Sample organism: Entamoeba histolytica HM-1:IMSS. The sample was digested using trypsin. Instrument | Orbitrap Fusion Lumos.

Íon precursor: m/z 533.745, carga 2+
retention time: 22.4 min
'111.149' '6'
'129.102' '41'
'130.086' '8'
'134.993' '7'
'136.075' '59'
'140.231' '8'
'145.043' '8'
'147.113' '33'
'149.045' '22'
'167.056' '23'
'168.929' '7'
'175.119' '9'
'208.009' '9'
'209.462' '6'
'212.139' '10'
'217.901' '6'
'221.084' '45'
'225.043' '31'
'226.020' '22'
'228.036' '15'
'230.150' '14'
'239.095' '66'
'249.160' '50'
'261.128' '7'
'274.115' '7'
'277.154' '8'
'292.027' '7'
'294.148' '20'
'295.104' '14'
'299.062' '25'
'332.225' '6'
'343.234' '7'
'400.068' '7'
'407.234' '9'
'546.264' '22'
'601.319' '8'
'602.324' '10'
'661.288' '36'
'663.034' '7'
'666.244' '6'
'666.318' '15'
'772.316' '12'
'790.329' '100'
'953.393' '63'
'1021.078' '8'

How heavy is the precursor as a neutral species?
1065.475 Da, the result of (m/z minus 1.00728) times 2.

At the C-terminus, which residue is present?
Arginine, written R.

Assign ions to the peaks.
y1 = 175.119 | y4 = 546.264 | y5 = 661.288 | y6 = 790.329 | y7 = 953.393 | b2 = 277.154 | y6-H2O = 772.316 | a2 = 249.160 | imm. Y = 136.075

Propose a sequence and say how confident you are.
- IYEDEQNR | near certain

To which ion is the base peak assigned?
The peak at m/z 790.329 comes from y6, that is, the last 6 residues (EDEQNR), charge 1+.